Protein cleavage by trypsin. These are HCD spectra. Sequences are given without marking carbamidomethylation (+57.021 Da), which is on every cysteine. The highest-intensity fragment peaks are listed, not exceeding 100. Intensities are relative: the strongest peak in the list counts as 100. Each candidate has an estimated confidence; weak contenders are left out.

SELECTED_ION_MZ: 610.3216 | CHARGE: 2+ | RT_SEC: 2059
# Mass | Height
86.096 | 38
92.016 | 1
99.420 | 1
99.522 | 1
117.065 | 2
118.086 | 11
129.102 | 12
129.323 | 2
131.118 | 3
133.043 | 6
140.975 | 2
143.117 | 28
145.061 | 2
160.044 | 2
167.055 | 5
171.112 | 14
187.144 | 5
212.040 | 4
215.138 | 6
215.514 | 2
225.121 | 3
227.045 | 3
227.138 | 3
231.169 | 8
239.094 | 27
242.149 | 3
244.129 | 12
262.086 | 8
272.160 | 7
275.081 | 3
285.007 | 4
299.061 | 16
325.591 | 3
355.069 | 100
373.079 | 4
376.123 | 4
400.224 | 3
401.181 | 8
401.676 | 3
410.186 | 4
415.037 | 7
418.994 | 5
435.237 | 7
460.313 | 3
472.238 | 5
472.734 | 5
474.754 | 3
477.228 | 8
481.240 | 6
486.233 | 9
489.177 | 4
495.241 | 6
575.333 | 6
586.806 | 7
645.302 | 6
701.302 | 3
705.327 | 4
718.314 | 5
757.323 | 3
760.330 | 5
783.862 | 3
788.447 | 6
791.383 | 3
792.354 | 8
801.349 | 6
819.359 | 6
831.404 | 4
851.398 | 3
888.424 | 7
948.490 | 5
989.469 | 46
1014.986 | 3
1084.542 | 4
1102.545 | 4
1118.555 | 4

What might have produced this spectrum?
GLTCNVDKTIV (99%)

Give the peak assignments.
118.086,y1
231.169,y2
460.313,y4
575.333,y5
788.447,y7
948.490,y8
171.112,b2
272.160,b3
645.302,b6
760.330,b7
888.424,b8
989.469,b9
495.241,b9^2
1102.545,b10
486.233,b9-H2O^2
1084.542,b10-H2O
143.117,a2
489.177,internal-CNVD
86.096,imm(L/I)
133.043,imm(C(cam))

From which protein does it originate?
Colipase (CLPS, A0JNQ7, Bos taurus), residues 83 to 93.